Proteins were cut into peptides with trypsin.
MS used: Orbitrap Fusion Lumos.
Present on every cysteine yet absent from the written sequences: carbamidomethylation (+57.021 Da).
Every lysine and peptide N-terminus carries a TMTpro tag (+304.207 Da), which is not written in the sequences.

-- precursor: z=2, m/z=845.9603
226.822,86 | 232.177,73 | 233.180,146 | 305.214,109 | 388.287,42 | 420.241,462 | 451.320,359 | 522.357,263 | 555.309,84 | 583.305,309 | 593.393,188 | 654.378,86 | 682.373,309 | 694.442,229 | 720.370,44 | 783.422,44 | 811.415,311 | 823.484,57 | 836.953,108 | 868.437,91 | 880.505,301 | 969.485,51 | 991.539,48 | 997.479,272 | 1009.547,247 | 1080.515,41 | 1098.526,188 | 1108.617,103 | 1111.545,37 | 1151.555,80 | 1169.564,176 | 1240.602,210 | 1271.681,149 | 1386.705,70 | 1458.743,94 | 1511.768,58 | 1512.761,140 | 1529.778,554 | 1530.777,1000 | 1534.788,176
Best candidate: DYVEGETAAK, secure, 99%
Mods: only the fixed ones | Chemical formula: C62[13C]14H121N13[15N]4O25 | Calculated mass: 1689.9071 Da | Precursor neutral mass: 1689.906 Da
Ions assigned: whole tag 305.214, b1 420.241, y1 451.320, y2 522.357, a2 555.309, b2 583.305, y3 593.393, a3 654.378, b3 682.373, y4 694.442, a4 783.422, b4 811.415, y5 823.484, parent-H2O^2+ 836.953, b5 868.437, y6 880.505, a6 969.485, y7-H2O 991.539, b6 997.479, y7 1009.547, b7-H2O 1080.515, b7 1098.526, y8 1108.617, b8-H2O 1151.555, b8 1169.564, b9 1240.602, y9 1271.681